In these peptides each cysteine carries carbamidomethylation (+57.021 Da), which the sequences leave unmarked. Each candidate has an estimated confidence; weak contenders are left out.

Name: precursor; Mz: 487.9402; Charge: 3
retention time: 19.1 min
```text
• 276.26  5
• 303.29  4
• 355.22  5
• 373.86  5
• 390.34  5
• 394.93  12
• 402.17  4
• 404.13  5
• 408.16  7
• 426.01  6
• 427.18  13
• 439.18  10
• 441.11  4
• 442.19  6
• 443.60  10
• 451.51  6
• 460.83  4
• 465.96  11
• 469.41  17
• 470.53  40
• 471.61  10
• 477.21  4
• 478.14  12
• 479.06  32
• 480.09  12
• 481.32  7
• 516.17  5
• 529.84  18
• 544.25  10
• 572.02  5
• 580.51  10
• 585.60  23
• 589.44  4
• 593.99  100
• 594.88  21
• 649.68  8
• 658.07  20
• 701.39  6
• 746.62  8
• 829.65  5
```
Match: FKQVREEIEVGK
P(correct): 0.99
Modifications: none; Calculated monoisotopic mass: 1460.7987 Da; Share of listed intensity explained: 36%; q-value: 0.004; Protein's organism: Staphylococcus aureus; Precursor neutral mass: 1460.799 Da; Order taken from the database: V4-R5, E7-E9, V10-K12
Peaks accounted for: {"276.26": "b2", "303.29": "y3", "394.93": "b6(2+)", "402.17": "y7(2+)", "404.13": "b3", "529.84": "y9(2+)", "580.51": "b9(2+)", "593.99": "y10(2+)", "658.07": "y11(2+)"}

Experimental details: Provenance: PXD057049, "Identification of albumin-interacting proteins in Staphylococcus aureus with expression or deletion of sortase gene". The specimen is from Staphylococcus aureus. Sample details: genotype: srtA deletion; treatment: albumin bait; extract: albumin pull-down. For digestion, trypsin was used. Which instrument and fragmentation? LTQ Orbitrap Elite and CID. Fragment m/z values are accurate only to about 0.5.